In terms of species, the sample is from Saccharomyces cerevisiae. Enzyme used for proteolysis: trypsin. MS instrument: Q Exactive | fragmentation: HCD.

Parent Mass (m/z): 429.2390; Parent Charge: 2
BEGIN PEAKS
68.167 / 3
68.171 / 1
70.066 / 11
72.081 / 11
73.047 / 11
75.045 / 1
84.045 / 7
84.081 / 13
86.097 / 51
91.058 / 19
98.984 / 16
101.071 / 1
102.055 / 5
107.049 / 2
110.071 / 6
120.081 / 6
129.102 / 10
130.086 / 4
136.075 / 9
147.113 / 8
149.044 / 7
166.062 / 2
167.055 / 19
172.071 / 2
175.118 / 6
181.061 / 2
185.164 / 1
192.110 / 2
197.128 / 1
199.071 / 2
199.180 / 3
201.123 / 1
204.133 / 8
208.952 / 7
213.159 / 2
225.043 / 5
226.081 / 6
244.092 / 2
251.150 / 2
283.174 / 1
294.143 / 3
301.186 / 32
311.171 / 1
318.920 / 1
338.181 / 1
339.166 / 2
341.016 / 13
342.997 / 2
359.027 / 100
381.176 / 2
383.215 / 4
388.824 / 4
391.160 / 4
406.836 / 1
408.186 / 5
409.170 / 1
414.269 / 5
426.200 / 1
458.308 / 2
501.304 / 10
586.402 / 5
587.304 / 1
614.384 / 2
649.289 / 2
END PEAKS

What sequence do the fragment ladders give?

The precursor is at m/z 429.2390, its charge is 2+, and its neutral mass is 856.463 Da.

y ions, from the C-terminus, starting at water plus a proton (19.018):
y1 147.113: +128.095 = K
y2 204.133: +57.020 = G
y3 301.186: +97.053 = P
y4 414.269: +113.083 = L/I
y5 501.304: +87.035 = S
y6 614.384: +113.080 = L/I
From the final y ion to the whole peptide (MH+): 243.09 = perhaps D + Q, or E + N, or G + W (order unknown)

Sequence with mass gaps: {243.09}LSLPGK. L is written for L/I.

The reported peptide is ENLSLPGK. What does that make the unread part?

Gap 243.09 -> EN (243.086)
Its calculated mass is 856.465 Da, and the precursor gives 856.463.

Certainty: 99%
Peaks accounted for:
- imm P, 70.066
- imm E-H2O, 84.045
- imm K-NH3, 84.081
- imm L/I, 86.097
- a1, 102.055
- y1-H2O, 129.102
- y1-NH3, 130.086
- y1, 147.113
- y2, 204.133
- b2-H2O, 226.081
- b2, 244.092
- y3-H2O, 283.174
- y3, 301.186
- b3-H2O, 339.166
- y4, 414.269
- b4-H2O, 426.200
- y5, 501.304
- y6, 614.384